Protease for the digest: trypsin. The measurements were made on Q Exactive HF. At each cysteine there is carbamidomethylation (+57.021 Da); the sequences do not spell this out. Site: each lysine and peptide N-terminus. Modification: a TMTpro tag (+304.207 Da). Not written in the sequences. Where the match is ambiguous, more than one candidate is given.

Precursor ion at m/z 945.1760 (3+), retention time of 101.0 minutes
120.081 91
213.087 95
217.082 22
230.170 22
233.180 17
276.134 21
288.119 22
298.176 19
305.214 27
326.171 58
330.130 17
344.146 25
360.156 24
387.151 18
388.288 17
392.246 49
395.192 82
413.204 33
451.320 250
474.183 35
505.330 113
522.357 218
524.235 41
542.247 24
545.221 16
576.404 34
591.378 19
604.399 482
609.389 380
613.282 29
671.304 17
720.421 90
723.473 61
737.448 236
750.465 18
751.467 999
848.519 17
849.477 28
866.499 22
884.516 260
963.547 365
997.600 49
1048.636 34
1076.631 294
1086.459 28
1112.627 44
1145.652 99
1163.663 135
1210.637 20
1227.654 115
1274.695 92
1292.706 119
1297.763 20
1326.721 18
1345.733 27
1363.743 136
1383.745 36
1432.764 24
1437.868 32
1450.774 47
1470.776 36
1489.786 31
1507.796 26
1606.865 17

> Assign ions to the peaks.
451.320 y1 +K, 522.357 y2 +A, 609.389 y3 +S, 737.448 y4 +Q, 884.516 y5 +F, 997.600 y6 +L, 1112.627 y7 +D, 1227.654 y8 +D, 1326.721 y9 +V, 1383.745 y10 +G, 1470.776 y11 +S, 392.246 b1 +S, 505.330 b2 +L, 604.399 b3 +V, 751.467 b4 +F, 848.519 b5 +P, 963.547 b6 +D, 1076.631 b7 +L, 1163.663 b8 +S, 1292.706 b9 +E, 1363.743 b10 +A, 1450.774 b11 +S, 1507.796 b12 +G, 1606.865 b13 +V, 591.378 y3-H2O, 720.421 y4-NH3, 866.499 y5-H2O, 1210.637 y8-NH3, 1145.652 b8-H2O, 1274.695 b9-H2O, 1345.733 b10-H2O, 1432.764 b11-H2O, 1489.786 b12-H2O, 576.404 a3, 723.473 a4, 1048.636 a7, 213.087 internal-PD, 217.082 internal-SE, 276.134 internal-FQ, 288.119 internal-SEA, 326.171 internal-PDL, 330.130 internal-VDD, 344.146 internal-DDL, 360.156 internal-FPD, 387.151 internal-GVDD, 413.204 internal-PDLS, 542.247 internal-PDLSE, 613.282 internal-PDLSEA, 120.081 imm(F), 305.214 cleaved tag

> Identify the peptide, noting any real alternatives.
SLVFPDLSEASGVDDLFQSAK
Match probability: 99%

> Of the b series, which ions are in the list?
b1, b2, b3, b4, b5, b6, b7, b8, b9, b10, b11, b12 and b13.

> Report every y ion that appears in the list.
y1, y2, y3, y4, y5, y6, y7, y8, y9, y10 and y11.